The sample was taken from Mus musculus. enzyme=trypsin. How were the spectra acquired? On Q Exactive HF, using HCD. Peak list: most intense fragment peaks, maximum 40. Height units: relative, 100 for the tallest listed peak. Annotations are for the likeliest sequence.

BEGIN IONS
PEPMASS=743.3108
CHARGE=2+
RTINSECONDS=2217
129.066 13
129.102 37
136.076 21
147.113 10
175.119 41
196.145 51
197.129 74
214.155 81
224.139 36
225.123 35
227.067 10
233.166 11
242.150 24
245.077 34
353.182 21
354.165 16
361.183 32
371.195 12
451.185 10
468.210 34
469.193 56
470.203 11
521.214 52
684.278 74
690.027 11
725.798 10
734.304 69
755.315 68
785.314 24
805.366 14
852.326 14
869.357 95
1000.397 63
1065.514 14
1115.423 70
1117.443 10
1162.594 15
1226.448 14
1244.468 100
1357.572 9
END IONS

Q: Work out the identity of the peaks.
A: y1+ = 175.119 | y3+ = 361.183 | y4+ = 521.214 | y5+ = 684.278 | y6+ = 755.315 | y7+ = 869.357 | y8+ = 1000.397 | y9+ = 1115.423 | y10+ = 1244.468 | b2+ = 242.150 | b3+ = 371.195 | y7-NH3+ = 852.326 | y10-H2O+ = 1226.448 | b2-H2O+ = 224.139 | b2-NH3+ = 225.123 | b3-H2O+ = 353.182 | b3-NH3+ = 354.165 | b4-H2O+ = 468.210 | b4-NH3+ = 469.193 | b7-NH3+ = 785.314 | a2+ = 214.155 | precursor-H2O++ = 734.304 | internal ED-H2O = 227.067 | internal ED = 245.077 | imm(Y) = 136.076

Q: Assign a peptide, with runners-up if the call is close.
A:
1. QLEDMNAYC[Carbamidomethyl]GER (confidence 99%)

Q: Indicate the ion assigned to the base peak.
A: The ion at m/z 1244.468 is y10+, corresponding to the last 10 residues (EDMNAYCGER), charge 1+.

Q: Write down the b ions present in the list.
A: b2 and b3.

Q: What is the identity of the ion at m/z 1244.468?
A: m/z 1244.468, ion y10+, the last 10 residues (EDMNAYCGER), charge 1+.

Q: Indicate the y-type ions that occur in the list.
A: y1, y3, y4, y5, y6, y7, y8, y9 and y10.